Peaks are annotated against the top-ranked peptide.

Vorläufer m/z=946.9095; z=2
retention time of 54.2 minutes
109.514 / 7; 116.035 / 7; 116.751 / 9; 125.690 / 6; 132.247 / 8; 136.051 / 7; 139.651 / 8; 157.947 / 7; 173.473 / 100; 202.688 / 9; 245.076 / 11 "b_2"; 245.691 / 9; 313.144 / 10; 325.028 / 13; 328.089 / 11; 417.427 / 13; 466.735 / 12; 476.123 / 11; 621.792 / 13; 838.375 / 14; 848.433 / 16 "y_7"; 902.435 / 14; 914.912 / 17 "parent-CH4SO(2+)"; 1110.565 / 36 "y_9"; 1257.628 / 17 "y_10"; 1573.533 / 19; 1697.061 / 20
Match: DEDEM[Oxidation]FYVDLDKKET 0.90
Formula: C81H121N17O33S; Precursor error: +0.6 ppm; Matched intensity: 23%; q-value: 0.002; Protein match: HLA class II histocompatibility antigen, DP alpha 1 chain (HLA-DPA1, P20036); Location: 58-72; Taxon: Homo sapiens; Order not fixed by the main ion series: D1-E2, D3-M5, Y7-V8, D9-T15

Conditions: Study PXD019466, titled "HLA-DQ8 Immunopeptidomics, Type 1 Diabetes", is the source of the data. The biological source of the sample is Homo sapiens. Sample conditions: material: B lymphoblastoid cells (EBV-transformed), HLA-DQ8 immunopurified peptides; extract: anti-HLA-DQ immunoaffinity, acid elution. The workflow contained no protease digestion step. For these measurements the instrument was Orbitrap Fusion.